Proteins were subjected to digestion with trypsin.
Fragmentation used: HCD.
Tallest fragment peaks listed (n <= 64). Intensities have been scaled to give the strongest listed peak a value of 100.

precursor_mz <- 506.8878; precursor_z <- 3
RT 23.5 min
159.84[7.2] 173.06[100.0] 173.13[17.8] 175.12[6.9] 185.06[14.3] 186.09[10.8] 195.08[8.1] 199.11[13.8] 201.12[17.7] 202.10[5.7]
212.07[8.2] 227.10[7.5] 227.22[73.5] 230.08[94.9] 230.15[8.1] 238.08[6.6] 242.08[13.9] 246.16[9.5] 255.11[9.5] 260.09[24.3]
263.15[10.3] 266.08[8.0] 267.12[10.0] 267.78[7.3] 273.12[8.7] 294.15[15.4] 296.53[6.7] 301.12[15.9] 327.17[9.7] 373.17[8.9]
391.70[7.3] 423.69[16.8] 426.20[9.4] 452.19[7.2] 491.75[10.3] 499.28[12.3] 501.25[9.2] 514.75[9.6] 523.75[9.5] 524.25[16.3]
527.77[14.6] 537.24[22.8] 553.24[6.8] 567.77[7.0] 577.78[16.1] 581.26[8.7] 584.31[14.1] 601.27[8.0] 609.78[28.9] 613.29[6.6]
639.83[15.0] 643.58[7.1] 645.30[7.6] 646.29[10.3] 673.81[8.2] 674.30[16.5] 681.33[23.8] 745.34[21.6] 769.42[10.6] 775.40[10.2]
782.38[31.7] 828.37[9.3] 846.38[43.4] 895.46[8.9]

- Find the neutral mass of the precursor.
  Using (m/z − 1.00728) × 3, the mass is 1517.642 Da.

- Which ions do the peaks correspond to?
  y2 at 294.15, y4 at 537.24, y5 at 674.30, y6 at 745.34, y6++ at 373.17, y7 at 846.38, y7++ at 423.69, y9++ at 523.75, y10++ at 581.26, y11++ at 609.78, y12++ at 645.30, y13++ at 673.81, b2 at 173.06, b3 at 230.08, b4 at 301.12, y2-CH4SO at 230.15, y6-CH4SO at 681.33, y7-CH4SO at 782.38, y7-H2O at 828.37, y7-CH4SO++ at 391.70, y8-CH4SO at 895.46, y9-CH4SO++ at 491.75, y9-H2O++ at 514.75, y11-CH4SO++ at 577.78, y11-NH3++ at 601.27, b3-H2O at 212.07, a4 at 273.12, internal SL-CO at 173.13, internal GGA at 186.09, internal SL at 201.12, internal GDS-H2O at 242.08, internal GDS at 260.09, internal AHNE at 452.19

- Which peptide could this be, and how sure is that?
  * DGGAGDSLTAHNEM(ox)K (almost certain)

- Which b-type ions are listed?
  b2, b3 and b4.

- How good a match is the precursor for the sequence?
  Theory gives m/z 506.8878; the error is then 0.0 ppm.

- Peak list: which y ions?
  y2, y4, y5, y6, y7, y9, y10, y11, y12 and y13.